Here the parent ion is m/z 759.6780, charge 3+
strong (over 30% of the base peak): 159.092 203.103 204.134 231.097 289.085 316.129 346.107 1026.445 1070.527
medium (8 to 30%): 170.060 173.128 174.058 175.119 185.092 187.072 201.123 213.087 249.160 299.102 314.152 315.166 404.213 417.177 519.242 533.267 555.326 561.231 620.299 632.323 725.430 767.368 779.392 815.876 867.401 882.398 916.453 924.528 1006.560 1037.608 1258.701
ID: TEWETPDSFNPGHFLDAEGK
P(correct): 99%
Mods: none | Calculated monoisotopic mass: 2276.0022 Da | Intensity explained: 54% | Bond coverage: 10 of 19 | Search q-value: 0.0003 | Order not fixed by the main ion series: T1-E2, E4-T5, P6-N10, P11-G12, A17-E18, G19-K20
Labelled peaks:
immonium W	159.092
int(DA)	187.072
a2	203.103
y2	204.134
b2-H2O	213.087
b2	231.097
y3-H2O	315.166
int(EW)	316.129
y4	404.213
b3	417.177
y5	519.242
int(PDSFN)	561.231
y6	632.323
y7	779.392
y15²⁺	815.876
y8	916.453
y10	1070.527

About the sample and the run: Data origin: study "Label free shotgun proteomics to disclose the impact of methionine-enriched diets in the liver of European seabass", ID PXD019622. Organism(s): Dicentrarchus labrax. Sample details: material: liver; time: 85 days of feeding. The proteins were cleaved with trypsin. Acquisition instrument: Q Exactive.